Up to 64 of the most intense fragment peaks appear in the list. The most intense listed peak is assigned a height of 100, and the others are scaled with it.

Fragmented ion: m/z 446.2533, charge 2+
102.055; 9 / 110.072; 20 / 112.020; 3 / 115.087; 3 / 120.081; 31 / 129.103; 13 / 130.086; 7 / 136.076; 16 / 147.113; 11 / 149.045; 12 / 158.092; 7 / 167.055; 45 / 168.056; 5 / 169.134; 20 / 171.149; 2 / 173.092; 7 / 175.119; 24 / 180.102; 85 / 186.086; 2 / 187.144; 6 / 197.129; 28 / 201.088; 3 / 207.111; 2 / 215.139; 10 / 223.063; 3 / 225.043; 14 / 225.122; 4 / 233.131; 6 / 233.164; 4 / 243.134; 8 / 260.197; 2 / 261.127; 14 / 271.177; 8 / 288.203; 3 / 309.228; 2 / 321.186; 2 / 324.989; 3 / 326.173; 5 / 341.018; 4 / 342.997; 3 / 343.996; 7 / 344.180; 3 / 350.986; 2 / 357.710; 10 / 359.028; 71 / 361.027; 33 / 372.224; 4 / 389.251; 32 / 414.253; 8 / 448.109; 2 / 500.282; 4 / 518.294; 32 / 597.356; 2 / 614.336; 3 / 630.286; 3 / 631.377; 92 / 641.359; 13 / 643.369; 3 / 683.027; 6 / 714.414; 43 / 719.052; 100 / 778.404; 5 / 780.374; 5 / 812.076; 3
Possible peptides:
1. LM[Oxidation]LETLR, 99%
PTMs: oxidation on M2 | Elemental formula: C38H70N10O12S | Theoretical neutral mass: 890.4895 Da | Mass error: +2.8 ppm | Explained intensity: 34% | Bond coverage: 5 of 6 | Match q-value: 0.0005 | From protein: Oligopeptide/dipeptide ABC transporter ATP-binding protein (TPE_2511, S6A1Y3)
Assignments: 631.377: y5+; 714.414: y6-CH4SO+; 518.294: y4+; 389.251: y3+; 197.129: b2-CH4SO+; 175.119: y1+; 261.127: b2+; 102.055: Imm-E; 271.177: y2-NH3+; 414.253: parent-CH4SO++; 158.092: y1-NH3+; 233.131: a2+; 326.173: internal LET-H2O; 372.224: y3-NH3+; 500.282: y4-H2O+; 288.203: y2+; 344.180: internal LET

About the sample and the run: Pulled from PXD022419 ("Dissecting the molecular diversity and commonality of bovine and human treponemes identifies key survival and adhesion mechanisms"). Sample details: organism: Treponema pedis; material: cell pellet. Cleavage enzyme: trypsin. These spectra were measured on Q Exactive.